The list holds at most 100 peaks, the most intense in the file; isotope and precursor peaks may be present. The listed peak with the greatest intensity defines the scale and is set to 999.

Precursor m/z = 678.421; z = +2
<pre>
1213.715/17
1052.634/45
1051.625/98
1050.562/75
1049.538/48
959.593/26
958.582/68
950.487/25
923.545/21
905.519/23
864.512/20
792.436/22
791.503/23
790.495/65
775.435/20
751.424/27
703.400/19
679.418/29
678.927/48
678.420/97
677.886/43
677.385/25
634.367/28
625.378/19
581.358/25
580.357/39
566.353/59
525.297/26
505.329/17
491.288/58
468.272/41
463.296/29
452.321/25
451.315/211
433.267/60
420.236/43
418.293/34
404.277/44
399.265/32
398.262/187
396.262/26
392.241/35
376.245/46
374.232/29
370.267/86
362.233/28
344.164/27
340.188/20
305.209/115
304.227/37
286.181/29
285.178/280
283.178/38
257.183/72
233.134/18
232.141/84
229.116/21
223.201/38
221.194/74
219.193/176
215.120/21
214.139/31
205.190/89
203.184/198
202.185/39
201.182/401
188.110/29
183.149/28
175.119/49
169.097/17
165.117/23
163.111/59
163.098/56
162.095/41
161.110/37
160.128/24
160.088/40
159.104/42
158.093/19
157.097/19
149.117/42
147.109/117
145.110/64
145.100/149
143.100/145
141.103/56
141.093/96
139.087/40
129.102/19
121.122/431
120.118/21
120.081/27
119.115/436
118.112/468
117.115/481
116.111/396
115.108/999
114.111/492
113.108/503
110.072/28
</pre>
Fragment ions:
115.108,reporter
113.108,reporter
114.111,reporter
117.115,reporter
118.112,reporter
119.115,reporter
121.122,reporter
116.111,reporter
451.315,y1+
305.209,whole tag
678.420,p++
678.927,p++ isotope
392.241,b1+
634.367,b3+
452.321,y1+ isotope
905.519,b6+
792.436,b5+
120.118,reporter
505.329,b2+
Sequence: [+304.2054]-SLESALK[+304.2054], good, 90%
Modifications: an iTRAQ 8-plex tag on the N-terminus and an iTRAQ 8-plex tag on K7
Elemental formula: C46[13C]14H106N14[15N]2O18
Theoretical neutral mass: 1354.8281 Da
Backbone bonds with an ion: 5 of 6
Protein match: Actin-related protein 2/3 complex subunit 1B (ARPC1B, O15143)
Taxon: Homo sapiens
Order taken from the database: S4-A5

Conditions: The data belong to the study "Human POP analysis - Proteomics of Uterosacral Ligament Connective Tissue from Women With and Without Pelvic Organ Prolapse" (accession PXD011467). Taxonomy: Homo sapiens. Conditions of this sample: material: uterosacral ligament connective tissue. Digestion enzyme: trypsin. These spectra were measured on Q Exactive.